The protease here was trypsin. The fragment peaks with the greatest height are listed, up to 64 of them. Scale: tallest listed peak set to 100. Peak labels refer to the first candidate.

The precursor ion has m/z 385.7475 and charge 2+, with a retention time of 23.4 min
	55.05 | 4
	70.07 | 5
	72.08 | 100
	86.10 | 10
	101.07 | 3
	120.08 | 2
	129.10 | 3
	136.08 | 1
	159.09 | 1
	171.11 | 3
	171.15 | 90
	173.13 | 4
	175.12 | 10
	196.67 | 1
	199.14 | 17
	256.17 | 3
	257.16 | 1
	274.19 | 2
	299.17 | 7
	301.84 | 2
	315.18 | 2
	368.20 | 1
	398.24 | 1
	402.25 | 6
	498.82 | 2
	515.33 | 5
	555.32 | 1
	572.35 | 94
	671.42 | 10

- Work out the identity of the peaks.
  72.08 (imm(V)), 86.10 (imm(L/I)), 101.07 (imm(Q)), 171.11 (int. GL), 171.15 (a2), 175.12 (y1), 199.14 (b2), 256.17 (b3), 257.16 (y2-NH3), 274.19 (y2), 299.17 (int. GLQ), 398.24 (int. VGLQ), 402.25 (y3), 515.33 (y4), 555.32 (y5-NH3), 572.35 (y5), 671.42 (y6)

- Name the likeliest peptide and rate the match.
  VVGLQVR (confidence 99%)

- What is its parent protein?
  FAD/NAD(P)-binding domain-containing protein (SMACR_05687, A0A8S8ZW16), residues 646 to 652.

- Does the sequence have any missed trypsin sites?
  Missed cleavages: none.

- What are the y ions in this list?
  y1, y2, y3, y4, y5 and y6.

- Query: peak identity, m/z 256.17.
  The identity of the m/z 256.17 peak is b3: the first 3 residues (VVG), charge 1+.